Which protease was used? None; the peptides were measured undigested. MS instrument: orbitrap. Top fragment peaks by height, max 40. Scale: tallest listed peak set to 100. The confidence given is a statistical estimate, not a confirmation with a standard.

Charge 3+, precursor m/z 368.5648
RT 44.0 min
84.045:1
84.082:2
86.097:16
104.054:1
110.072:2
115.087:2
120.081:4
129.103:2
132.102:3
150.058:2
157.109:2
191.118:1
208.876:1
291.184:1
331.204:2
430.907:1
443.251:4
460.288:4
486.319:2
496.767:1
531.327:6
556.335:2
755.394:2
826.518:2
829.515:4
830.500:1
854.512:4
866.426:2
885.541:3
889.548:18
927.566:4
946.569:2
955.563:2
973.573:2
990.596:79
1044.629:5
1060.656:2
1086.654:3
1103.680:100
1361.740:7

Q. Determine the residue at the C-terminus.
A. L/I (leucine or isoleucine).

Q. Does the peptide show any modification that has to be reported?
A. The answer is no.

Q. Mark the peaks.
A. 132.102 y1 +L, 460.288 y4 +ART, 531.327 y5 +A, 157.109 b2²⁺ +RR, 443.251 b3-NH3, 556.335 b4-NH3, 854.512 b7-NH3, 955.563 b8-NH3, 1103.680 precursor, 86.097 imm(L/I), 120.081 imm(F)

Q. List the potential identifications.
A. RRFLAARTL (99%)

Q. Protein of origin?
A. Protein-lysine N-methyltransferase EEF2KMT (EEF2KMT, Q96G04), residues 18 to 26.

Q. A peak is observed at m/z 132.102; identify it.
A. m/z 132.102 is labelled y1, which refers to the last residue (L), charge 1+.

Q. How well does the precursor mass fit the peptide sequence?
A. The error is +0.2 ppm relative to the theoretical m/z of 368.5647.

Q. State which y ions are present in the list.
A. y1, y4 and y5.